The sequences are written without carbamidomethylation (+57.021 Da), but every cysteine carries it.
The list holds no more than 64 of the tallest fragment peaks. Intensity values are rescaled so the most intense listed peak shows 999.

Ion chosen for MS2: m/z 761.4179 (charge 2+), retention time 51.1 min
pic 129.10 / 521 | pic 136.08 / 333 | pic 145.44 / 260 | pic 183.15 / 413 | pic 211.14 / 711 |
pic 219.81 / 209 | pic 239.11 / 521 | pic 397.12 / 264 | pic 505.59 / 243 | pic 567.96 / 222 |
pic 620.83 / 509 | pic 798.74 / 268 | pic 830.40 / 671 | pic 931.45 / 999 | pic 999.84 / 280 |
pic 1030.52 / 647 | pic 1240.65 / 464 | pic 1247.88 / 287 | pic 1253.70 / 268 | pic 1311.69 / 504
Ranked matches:
1. LPAPLVTPEASAEAR (fairly high, 90%)
Modified residues: none
Bond coverage: 5 of 14
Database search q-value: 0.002
Taxon: Homo sapiens
Measured neutral mass: 1520.821 Da
Specificity: one end was not made by the enzyme
Residues whose order the peaks leave open: L1-P2, P4-L5, P8-R15
Peaks accounted for:
| m/z | ion |
|---|---|
| 183.15 | a2 |
| 211.14 | b2 |
| 620.83 | y12²⁺ |
| 830.40 | y8 |
| 931.45 | y9 |
| 1030.52 | y10 |
| 1240.65 | y12 |
| 1311.69 | y13 |

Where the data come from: The analysed material came from Homo sapiens. Experimental condition: strain: SMS-CTR; material: rhabdomyosarcoma cell line; genotype: HRAS Q61K mutant; extract: multiplexed kinase inhibitor bead enrichment. Protein cleavage by trypsin. Fragment spectra were generated by HCD and measured on Q Exactive HF.